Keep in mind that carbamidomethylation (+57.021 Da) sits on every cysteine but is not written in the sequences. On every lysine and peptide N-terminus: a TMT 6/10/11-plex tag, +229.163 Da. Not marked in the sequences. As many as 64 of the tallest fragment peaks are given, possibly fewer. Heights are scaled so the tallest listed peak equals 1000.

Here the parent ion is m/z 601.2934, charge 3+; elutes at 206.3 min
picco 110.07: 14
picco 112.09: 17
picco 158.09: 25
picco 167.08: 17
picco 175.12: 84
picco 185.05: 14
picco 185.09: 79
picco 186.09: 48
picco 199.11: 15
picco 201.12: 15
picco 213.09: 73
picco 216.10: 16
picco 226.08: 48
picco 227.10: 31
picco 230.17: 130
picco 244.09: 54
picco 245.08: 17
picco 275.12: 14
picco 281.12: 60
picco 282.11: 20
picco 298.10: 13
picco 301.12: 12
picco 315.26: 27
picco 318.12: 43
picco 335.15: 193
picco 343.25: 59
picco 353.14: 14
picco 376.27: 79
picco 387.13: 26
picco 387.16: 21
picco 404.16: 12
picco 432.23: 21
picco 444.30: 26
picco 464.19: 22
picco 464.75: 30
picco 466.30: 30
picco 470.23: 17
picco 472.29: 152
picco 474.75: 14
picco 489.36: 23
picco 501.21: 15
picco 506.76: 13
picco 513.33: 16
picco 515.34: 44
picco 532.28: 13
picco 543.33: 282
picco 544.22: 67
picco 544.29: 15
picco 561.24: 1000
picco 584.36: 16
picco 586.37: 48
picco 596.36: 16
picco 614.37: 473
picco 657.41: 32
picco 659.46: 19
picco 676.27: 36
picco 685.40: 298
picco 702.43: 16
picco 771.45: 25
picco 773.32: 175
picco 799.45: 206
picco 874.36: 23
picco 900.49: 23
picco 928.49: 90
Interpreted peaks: 561.24 y4, 614.37 b4, 685.40 b5, 543.33 b3, 799.45 b6, 335.15 y2, 773.32 y6, 472.29 b2, 230.17 tag ion, 928.49 b7, 175.12 y1, 185.09 int(PD-CO), 213.09 int(PD), 544.22 y4-NH3, 281.12 y4²⁺, 343.25 b1, 244.09 int(NE), 226.08 int(NE-H2O), 186.09 int(AN), 586.37 a4, 515.34 a3, 318.12 y2-NH3, 676.27 y5, 657.41 a5, 227.10 int(PE), 315.26 a1, 444.30 a2, 387.13 int(PEC), 158.09 y1-NH3, 771.45 a6, 874.36 y7, 900.49 a7, 464.19 y3, 387.16 y6²⁺, 112.09 R-NH3 immonium, 596.36 b4-H2O, 216.10 int(NE-CO), 199.11 int(TP)
First choice: LEAAANETPDPECR
Confidence in the match: 0.99
Mods: only the fixed ones; Elemental formula: C71[13C]4H121N20[15N]O28S; Precursor error: +3.8 ppm; Share of listed intensity explained: 89%; From protein: Elongation factor EF-3 (CHLRE_14g615950v5, A0A2K3CXL2); Observed mass: 1800.858 Da

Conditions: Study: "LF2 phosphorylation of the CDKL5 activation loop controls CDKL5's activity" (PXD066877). The sample was taken from Chlamydomonas reinhardtii. The study asks how the kinase CDKL5 (LF5) is activated by LF2 and how its loss changes cilia in Chlamydomonas. Purified flagella from wild type and lf5 mutant cells, along with CDKL5 mutant and rescued strains, were compared by TMT-labelled proteomics and phosphoproteomics. Each run holds a TMT mix of several strains. The sample: method: TMT 6-plex, Q Exactive Plus. Digestion: trypsin. Fragmentation was carried out by HCD.